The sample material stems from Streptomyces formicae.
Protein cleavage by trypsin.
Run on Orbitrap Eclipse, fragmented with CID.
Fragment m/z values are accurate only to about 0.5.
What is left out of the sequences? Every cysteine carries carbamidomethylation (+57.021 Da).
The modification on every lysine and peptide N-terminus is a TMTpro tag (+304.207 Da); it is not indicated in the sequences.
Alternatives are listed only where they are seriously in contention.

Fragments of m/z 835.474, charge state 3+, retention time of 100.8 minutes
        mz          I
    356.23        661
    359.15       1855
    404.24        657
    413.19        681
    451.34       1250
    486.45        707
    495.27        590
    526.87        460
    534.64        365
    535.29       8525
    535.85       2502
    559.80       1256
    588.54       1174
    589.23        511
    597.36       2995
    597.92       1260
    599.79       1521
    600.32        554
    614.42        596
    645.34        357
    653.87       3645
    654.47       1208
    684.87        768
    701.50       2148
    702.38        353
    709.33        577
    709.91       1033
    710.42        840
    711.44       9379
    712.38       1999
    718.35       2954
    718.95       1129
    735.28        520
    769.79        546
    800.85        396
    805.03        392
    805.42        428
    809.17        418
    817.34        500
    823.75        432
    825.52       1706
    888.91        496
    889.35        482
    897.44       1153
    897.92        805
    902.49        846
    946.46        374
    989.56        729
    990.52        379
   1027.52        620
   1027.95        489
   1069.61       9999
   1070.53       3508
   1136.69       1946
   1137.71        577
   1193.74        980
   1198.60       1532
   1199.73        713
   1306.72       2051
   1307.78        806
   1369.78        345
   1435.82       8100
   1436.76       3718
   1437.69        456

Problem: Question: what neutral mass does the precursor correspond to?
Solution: 2503.400 Da; that is (m/z − 1.00728) times 3.

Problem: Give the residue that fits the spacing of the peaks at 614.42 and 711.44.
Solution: Observed 97.02, residue mass 97.05, matched to proline (P).

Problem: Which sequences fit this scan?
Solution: VALLSNSFGLEPFNPYK
Confidence: very high, 99%

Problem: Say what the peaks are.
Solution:
1069.61,y6
711.44,y3
535.29,y6++
1435.82,b11
1436.76,b11 isotope
653.87,b10++
1070.53,y6 isotope
597.36,b9++ or y2-NH3
718.35,b11++
701.50,b4
1306.72,b10
712.38,y3 isotope
1136.69,b8
825.52,y4
1198.60,y7
599.79,y7++
559.80,b8-H2O++
451.34,y1
588.54,b9-H2O++ or b3
897.44,b14++
1193.74,b9
902.49,y13++ or b6
1307.78,b10 isotope
684.87,y9++
989.56,b7
1199.73,y7 isotope
413.19,y4++
356.23,y3++
404.24,b1
1027.52,b16++
614.42,y2
1137.71,b8 isotope
990.52,b7 isotope
702.38,b4 isotope

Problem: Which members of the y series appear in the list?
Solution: y1, y2, y3, y4, y6, y7 and y9.